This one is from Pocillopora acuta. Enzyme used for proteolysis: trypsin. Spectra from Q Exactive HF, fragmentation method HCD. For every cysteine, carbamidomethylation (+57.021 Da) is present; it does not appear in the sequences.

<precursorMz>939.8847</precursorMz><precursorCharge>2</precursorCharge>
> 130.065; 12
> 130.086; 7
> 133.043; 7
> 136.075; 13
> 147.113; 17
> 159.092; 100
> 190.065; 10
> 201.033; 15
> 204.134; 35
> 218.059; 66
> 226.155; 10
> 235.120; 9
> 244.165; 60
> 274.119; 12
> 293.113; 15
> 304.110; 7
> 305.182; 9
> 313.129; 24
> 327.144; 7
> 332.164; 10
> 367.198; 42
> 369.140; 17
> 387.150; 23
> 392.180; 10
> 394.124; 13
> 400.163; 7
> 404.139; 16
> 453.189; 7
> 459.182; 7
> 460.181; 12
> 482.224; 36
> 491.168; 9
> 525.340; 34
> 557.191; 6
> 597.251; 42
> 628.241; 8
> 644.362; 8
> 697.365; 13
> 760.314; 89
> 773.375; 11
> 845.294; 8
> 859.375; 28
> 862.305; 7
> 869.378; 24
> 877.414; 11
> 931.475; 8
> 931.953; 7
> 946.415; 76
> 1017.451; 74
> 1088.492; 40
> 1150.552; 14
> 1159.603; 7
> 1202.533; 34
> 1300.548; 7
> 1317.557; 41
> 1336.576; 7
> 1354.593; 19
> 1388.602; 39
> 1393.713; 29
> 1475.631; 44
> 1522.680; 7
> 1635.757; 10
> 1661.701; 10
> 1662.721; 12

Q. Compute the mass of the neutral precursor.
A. Subtract 1.00728 from the m/z and multiply the result by 2: 1877.755 Da.

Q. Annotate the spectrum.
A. y(1) +K 147.11, y(2) +G 204.13, y(3) +Y 367.20, y(4) +D 482.22, y(5) +D 597.25, y(6) +Y 760.31, y(7) +V 859.38, y(8) +S 946.42, y(9) +A 1017.45, y(10) +A 1088.49, y(11) +N 1202.53, y(12) +D 1317.56, y(13) +A 1388.60, y(14) +S 1475.63, y(15) +W 1661.70, b(2) +GC 218.06, b(3) +W 404.14, b(4) +S 491.17, y(1)-NH3 130.09, b(8)-NH3 845.29, a(2) 190.07, WS internal 274.12, YDD internal 394.12, WSAD internal 460.18, YDDY internal 557.19, C(cam) immonium 133.04, Y immonium 136.08, W immonium 159.09

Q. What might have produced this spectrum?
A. GCWSADNAASVYDDYGK
Posterior probability: 0.99
Probably co-isolated: EEQVPHYNIEDPALPK (2+, m/z 939.96): y(2) 244.17, b(3) 387.15, y(5) 525.34, y(10) 1159.60, b(11) 1354.59, y(12) 1393.71, b(13) 1522.68, b(14) 1635.76